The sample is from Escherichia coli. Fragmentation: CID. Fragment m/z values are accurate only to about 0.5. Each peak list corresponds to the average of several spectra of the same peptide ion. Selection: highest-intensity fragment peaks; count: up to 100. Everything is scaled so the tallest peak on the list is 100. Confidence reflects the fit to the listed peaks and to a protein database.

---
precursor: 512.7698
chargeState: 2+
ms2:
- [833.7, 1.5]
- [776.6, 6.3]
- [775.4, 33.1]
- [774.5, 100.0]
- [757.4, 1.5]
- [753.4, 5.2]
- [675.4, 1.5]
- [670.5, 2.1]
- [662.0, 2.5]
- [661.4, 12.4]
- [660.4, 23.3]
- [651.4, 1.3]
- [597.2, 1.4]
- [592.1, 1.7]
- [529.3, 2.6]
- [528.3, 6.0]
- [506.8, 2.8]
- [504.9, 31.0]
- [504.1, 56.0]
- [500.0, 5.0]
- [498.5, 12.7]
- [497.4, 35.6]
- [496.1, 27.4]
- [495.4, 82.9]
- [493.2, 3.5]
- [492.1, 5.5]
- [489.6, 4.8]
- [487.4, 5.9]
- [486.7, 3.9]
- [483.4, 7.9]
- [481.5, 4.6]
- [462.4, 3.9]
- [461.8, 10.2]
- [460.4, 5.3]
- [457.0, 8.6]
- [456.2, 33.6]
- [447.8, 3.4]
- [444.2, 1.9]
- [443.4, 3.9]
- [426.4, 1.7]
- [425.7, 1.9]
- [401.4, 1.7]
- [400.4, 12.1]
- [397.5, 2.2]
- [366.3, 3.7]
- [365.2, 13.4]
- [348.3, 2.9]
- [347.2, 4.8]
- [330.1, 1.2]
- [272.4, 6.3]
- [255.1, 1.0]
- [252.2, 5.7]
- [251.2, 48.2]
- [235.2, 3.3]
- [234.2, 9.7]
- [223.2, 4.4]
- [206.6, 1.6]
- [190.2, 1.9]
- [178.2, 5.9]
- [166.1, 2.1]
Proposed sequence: LHNYPQPR, secure
Modifications: none; Monoisotopic mass: 1023.5250 Da; Intensity explained: 60%; Cleavages seen: 6 of 7; From protein: Acyl-coenzyme A dehydrogenase (fadE, Q47146); Location: 112-119; Species: Escherichia coli; Order taken from the database: P7-R8
Peak assignments: y3 = 400.4, y4 = 497.4, y5 = 660.4, y6 = 774.5, y7++ = 456.2, b2 = 251.2, b3 = 365.2, b4 = 528.3, b6 = 753.4, b2-NH3 = 234.2, b3-H2O = 347.2, a2 = 223.2, parent-H2O++ = 504.1, b3 isotope = 366.3, y3 isotope = 401.4, y4 isotope = 498.5, b4 isotope = 529.3, y5 isotope = 661.4, y6 isotope = 775.4